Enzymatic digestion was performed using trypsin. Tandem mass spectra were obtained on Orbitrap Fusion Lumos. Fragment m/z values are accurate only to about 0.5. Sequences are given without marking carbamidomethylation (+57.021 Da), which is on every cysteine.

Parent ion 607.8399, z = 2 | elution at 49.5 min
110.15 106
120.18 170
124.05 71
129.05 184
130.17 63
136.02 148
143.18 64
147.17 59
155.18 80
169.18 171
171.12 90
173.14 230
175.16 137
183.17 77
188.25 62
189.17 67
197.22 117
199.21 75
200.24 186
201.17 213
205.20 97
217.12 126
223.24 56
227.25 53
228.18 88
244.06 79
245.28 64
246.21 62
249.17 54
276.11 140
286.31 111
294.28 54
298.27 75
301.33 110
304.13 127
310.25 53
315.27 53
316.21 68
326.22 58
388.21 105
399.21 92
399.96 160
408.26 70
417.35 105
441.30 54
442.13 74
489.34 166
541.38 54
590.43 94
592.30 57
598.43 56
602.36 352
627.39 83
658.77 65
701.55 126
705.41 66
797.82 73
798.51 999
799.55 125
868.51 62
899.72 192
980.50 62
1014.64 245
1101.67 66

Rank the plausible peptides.
LSDTPVLSVQR
Estimated confidence: confident
Competing matches: n/a

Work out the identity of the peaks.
{"a2": 173.14, "y1": 175.16, "b2-H2O": 183.17, "b2": 201.17, "b3-H2O": 298.27, "b3": 316.21, "b4-H2O": 399.21, "y7++": 399.96, "b4": 417.35, "y4": 489.34, "y5": 602.36, "y6": 701.55, "y7": 798.51, "y7 M+1": 799.55, "y8": 899.72, "y9": 1014.64, "y10": 1101.67}

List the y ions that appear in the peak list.
y1, y4, y5, y6, y7, y8, y9 and y10.

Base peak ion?
You are looking at y7 at m/z 798.51, which corresponds to the last 7 residues (PVLSVQR), charge 1+.

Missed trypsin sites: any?
None were missed.

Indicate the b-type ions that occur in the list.
b2, b3 and b4.